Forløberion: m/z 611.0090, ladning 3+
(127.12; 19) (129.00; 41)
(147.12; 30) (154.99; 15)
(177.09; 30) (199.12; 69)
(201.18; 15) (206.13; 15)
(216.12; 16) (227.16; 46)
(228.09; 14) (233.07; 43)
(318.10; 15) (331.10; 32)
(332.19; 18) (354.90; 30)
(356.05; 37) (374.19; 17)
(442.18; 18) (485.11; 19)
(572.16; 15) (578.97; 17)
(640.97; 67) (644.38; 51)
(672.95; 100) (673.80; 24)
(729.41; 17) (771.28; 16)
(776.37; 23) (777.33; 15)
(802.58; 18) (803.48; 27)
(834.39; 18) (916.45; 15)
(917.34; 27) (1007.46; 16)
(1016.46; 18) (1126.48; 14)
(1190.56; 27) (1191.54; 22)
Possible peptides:
- IIFIGPPSSAIRDM[Oxidation]GIK (99%)
Cleavages seen: 7 of 16 | Order taken from the database: P7-D13, M14-I16
Annotated peaks: 147.12 (y1) | 233.07 (y4++) | 1190.56 (y11) | 644.38 (y12++) | 672.95 (y13++) | 729.41 (y14++) | 227.16 (b2) | 374.19 (b3) | 129.00 (y1-H2O) | 356.05 (b3-H2O) | 199.12 (a2) | 834.39 (b16-NH3++ or b16-H2O++) | 1191.54 (y11 M+1)

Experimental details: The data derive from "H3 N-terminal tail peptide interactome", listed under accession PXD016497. The analysed material came from Xenopus laevis. Conditions of this sample: material: egg extract; extract: biotinylated H3.3 N-terminal tail peptide pull-down, streptavidin beads. The digestion used trypsin. Peptides were fragmented with HCD and the spectra were recorded on Orbitrap Fusion. Fragment masses are of low resolution, good to about 0.5 m/z.